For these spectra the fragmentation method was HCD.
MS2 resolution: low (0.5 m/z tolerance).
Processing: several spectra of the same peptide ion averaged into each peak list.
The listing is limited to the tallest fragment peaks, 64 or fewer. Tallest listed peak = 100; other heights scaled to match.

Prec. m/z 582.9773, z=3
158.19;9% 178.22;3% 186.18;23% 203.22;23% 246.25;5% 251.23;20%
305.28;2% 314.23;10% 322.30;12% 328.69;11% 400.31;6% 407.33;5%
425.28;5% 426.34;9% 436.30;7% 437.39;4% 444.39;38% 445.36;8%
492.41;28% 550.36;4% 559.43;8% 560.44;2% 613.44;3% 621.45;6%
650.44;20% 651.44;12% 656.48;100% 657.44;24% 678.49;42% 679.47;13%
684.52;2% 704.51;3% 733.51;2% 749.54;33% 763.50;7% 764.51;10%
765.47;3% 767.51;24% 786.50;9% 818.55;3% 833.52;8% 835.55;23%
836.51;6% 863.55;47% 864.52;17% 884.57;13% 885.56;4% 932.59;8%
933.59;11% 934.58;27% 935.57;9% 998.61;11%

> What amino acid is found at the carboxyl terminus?
Lysine (K).

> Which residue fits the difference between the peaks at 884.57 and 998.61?
The gap is 114.04, which matches asparagine (N), residue mass 114.04.

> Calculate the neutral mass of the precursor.
1745.910 Da, calculated as (m/z − 1.00728) × 3.

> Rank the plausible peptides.
1. HLALGWANVEPDTPVK: confident, 98%

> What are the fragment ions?
| m/z | ion |
|---|---|
| 246.25 | y2 |
| 251.23 | b2 |
| 322.30 | b3 |
| 328.69 | y6++ |
| 407.33 | a4 |
| 426.34 | y4-H2O |
| 444.39 | y4 |
| 445.36 | y4 isotope |
| 492.41 | b5 |
| 559.43 | y5 |
| 560.44 | y5 isotope |
| 650.44 | a6 |
| 656.48 | y6 |
| 657.44 | y6 isotope |
| 678.49 | b6 |
| 679.47 | b6 isotope |
| 704.51 | y13-H2O++ |
| 749.54 | b7 |
| 767.51 | y7-H2O |
| 863.55 | b8 |
| 864.52 | b8 isotope |
| 884.57 | y8 |
| 885.56 | y8 isotope |
| 998.61 | y9 |

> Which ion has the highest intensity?
m/z 656.48: y6, the last 6 residues (PDTPVK), charge 1+.

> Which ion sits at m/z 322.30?
m/z 322.30 is assigned as b3, that is, the first 3 residues (HLA), charge 1+.

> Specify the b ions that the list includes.
b2, b3, b5, b6, b7 and b8.

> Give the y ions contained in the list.
y2, y4, y5, y6, y8 and y9.